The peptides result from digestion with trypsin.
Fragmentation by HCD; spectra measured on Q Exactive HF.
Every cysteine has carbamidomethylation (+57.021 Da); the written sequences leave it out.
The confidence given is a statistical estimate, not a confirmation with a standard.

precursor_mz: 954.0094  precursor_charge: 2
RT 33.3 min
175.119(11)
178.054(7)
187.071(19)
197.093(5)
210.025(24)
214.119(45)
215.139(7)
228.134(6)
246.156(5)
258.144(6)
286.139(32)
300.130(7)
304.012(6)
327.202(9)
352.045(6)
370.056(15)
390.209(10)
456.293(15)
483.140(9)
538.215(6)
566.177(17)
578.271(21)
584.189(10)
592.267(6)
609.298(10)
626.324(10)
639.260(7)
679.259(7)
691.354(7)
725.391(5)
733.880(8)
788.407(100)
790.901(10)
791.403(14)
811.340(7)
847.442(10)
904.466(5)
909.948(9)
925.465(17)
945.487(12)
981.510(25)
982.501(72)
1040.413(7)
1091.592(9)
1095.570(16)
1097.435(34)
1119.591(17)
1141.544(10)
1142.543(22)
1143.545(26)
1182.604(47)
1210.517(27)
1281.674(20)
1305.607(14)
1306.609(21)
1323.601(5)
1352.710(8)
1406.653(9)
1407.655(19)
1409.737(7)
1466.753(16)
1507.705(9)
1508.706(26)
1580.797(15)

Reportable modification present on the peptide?
Nope.

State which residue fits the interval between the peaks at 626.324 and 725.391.
A gap of 99.067 fits valine (V), residue mass 99.068.

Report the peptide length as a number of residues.
Residue count: 20.

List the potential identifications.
{"VNINGGAVSLGHPIGMSGAR": "90%"}

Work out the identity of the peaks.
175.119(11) y1
178.054(7) unknown
187.071(19) unknown
197.093(5) b2-NH3
210.025(24) unknown
214.119(45) b2
215.139(7) unknown
228.134(6) int. NI
246.156(5) y2
258.144(6) int. AVS
286.139(32) unknown
300.130(7) int. NGGA
304.012(6) unknown
327.202(9) b3
352.045(6) unknown
370.056(15) unknown
390.209(10) y4
456.293(15) unknown
483.140(9) unknown
538.215(6) unknown
566.177(17) unknown
578.271(21) y6
584.189(10) unknown
592.267(6) unknown
609.298(10) b7-NH3
626.324(10) b7
639.260(7) unknown
679.259(7) unknown
691.354(7) y7
725.391(5) b8
733.880(8) y16^2
788.407(100) y8
790.901(10) y17^2
791.403(14) y17^2 M+1
811.340(7) unknown
847.442(10) y18^2
904.466(5) y19^2
909.948(9) unknown
925.465(17) y9
945.487(12) precursor-NH3^2
981.510(25) unknown
982.501(72) unknown
1040.413(7) unknown
1091.592(9) a12
1095.570(16) y11
1097.435(34) unknown
1119.591(17) b12
1141.544(10) unknown
1142.543(22) unknown
1143.545(26) unknown
1182.604(47) y12
1210.517(27) unknown
1281.674(20) y13
1305.607(14) unknown
1306.609(21) unknown
1323.601(5) unknown
1352.710(8) y14
1406.653(9) unknown
1407.655(19) unknown
1409.737(7) y15
1466.753(16) y16
1507.705(9) unknown
1508.706(26) unknown
1580.797(15) y17
Looks chimeric with: GEVITTYCPANNEPIAR, charge 2, m/z 952.97; its peaks: b2 187.071, b3 286.139, y4 456.293, y9 981.510, y10 1141.544